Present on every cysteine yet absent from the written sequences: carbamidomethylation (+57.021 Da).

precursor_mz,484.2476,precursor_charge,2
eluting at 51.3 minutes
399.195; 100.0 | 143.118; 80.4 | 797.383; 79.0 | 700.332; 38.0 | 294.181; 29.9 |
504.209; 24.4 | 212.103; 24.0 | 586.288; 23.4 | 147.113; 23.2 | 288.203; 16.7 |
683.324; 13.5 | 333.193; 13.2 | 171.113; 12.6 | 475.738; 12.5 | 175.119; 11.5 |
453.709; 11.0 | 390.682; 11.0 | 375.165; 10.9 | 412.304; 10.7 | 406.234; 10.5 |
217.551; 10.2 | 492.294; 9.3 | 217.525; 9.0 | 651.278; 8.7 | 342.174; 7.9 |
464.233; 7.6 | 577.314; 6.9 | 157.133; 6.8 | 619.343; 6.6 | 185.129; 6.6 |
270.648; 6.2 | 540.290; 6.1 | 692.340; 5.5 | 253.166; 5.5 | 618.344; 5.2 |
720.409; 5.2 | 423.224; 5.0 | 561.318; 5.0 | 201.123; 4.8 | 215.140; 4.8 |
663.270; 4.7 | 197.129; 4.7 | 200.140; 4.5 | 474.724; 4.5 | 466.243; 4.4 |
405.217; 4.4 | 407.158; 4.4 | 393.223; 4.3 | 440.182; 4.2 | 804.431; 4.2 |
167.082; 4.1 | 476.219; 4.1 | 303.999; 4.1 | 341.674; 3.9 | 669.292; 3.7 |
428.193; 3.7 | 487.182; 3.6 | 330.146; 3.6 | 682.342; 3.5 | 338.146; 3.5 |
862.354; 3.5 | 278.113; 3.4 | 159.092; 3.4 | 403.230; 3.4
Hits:
#1 GIPNYEFK: 0.99
Error: -0.4 ppm; Share of listed intensity explained: 64%; Order not fixed by the main ion series: G1-I2
Assigned peaks:
  147.113 y1
  294.181 y2
  423.224 y3
  586.288 y4
  700.332 y5
  797.383 y6
  399.195 y6^2
  171.113 b2
  405.217 y3-H2O
  390.682 y6-NH3^2
  143.118 a2
  475.738 precursor-NH3^2
  212.103 internal PN
  278.113 internal NY
  375.165 internal PNY
  407.158 internal NYE
  440.182 internal YEF
  504.209 internal PNYE
  651.278 internal PNYEF

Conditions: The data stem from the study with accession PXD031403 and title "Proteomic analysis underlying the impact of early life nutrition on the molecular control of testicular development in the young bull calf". The sample was taken from Bos taurus. Sample details: material: testes parenchyma. Proteolysis was carried out with trypsin. Instrument used: Q Exactive. Fragmentation used: HCD.